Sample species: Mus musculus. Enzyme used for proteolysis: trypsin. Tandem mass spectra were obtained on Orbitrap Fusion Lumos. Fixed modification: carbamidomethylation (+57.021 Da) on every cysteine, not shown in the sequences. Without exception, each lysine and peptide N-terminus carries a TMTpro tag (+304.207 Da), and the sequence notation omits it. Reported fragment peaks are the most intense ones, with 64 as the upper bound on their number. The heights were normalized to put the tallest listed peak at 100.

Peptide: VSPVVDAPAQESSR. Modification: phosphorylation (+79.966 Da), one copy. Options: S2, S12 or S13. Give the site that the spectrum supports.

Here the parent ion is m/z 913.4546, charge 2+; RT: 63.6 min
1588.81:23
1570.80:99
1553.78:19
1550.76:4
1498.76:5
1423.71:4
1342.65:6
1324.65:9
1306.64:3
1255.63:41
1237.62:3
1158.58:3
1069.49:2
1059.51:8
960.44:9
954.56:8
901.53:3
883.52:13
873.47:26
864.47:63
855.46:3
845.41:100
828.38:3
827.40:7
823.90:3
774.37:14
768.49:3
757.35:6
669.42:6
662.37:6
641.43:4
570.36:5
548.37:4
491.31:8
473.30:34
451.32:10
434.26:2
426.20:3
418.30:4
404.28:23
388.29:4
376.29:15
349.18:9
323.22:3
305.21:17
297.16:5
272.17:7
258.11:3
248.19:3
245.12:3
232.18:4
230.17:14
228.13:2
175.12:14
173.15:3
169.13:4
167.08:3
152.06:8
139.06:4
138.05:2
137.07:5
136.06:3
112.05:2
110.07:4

S2 bears the modification, and the peptide is VS[Phospho]PVVDAPAQESSR. The evidence from y7 at 774.37, y8 at 845.41 and y12 at 1255.63 fits S2 and not S12. y7 at 774.37, y8 at 845.41 and y12 at 1255.63 will fit S2 but will not fit S13.

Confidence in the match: firm, 99%
Ions assigned: 175.12 -> y1 | 349.18 -> y3 | 774.37 -> y7 | 845.41 -> y8 | 960.44 -> y9 | 1059.51 -> y10 | 1158.58 -> y11 | 1255.63 -> y12 | 404.28 -> b1 | 245.12 -> y2-17 | 757.35 -> y7-17 | 827.40 -> y8-18 | 828.38 -> y8-17 | 1237.62 -> y12-18 | 1324.65 -> y13-98 | 473.30 -> b2-98 | 570.36 -> b3-98 | 669.42 -> b4-98 | 768.49 -> b5-98 | 883.52 -> b6-98 | 954.56 -> b7-98 | 376.29 -> a1 | 864.47 -> precursor-98^2 | 258.11 -> QE internal | 297.16 -> PAQ internal | 426.20 -> PAQE internal | 305.21 -> tag ion